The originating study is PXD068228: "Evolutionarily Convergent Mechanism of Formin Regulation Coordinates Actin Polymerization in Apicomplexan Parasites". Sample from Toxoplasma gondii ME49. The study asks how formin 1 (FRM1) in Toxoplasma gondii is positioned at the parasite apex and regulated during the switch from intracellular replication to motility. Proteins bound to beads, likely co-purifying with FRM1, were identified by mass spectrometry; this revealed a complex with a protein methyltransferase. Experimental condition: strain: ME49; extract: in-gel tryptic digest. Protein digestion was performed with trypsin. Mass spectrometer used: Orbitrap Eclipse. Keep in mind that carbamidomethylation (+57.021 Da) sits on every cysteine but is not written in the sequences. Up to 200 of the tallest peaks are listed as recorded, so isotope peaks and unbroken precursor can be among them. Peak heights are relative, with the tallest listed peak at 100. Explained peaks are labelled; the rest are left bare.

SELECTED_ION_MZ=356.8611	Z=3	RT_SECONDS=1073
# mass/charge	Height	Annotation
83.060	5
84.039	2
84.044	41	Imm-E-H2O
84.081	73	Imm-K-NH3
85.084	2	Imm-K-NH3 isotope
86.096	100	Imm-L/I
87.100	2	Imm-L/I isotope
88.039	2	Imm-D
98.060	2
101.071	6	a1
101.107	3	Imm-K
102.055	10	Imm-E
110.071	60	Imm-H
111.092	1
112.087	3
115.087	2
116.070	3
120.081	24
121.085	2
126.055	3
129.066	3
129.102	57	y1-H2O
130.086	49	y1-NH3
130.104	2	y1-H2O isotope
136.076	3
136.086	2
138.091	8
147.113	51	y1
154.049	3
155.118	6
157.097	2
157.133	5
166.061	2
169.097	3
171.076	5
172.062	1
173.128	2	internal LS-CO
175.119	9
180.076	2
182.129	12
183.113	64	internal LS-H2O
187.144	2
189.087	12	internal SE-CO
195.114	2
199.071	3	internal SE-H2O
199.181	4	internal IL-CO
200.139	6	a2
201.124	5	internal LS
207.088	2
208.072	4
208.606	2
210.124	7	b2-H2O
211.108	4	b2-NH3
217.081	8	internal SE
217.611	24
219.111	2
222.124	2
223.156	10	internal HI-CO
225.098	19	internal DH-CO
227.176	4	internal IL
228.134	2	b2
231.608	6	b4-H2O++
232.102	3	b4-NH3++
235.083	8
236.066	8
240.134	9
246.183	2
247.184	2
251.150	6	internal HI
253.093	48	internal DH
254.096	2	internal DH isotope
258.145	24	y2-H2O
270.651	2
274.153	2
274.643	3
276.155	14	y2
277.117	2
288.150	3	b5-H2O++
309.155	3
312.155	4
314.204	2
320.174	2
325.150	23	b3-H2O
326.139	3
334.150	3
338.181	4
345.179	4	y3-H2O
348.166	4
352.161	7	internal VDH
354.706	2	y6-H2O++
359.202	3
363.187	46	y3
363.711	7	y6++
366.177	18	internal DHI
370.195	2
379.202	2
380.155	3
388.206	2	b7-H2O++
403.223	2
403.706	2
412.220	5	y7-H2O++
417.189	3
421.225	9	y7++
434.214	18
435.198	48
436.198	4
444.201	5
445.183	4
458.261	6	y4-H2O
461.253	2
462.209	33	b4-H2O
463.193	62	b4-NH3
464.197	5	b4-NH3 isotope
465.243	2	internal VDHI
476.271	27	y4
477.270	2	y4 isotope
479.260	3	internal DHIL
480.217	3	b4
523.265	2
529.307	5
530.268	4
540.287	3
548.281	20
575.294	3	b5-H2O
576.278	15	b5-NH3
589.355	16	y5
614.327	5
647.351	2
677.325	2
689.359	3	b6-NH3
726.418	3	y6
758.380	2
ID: QVDHILSEK
Reliability: 0.99
Next best: none in contention
Formula: C46H77N13O16; Calculated monoisotopic mass: 1067.5611 Da; Backbone bonds with an ion: 7 of 8; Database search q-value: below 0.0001; Protein's organism: Toxoplasma gondii; Order not shown by the fragments: Q1-V2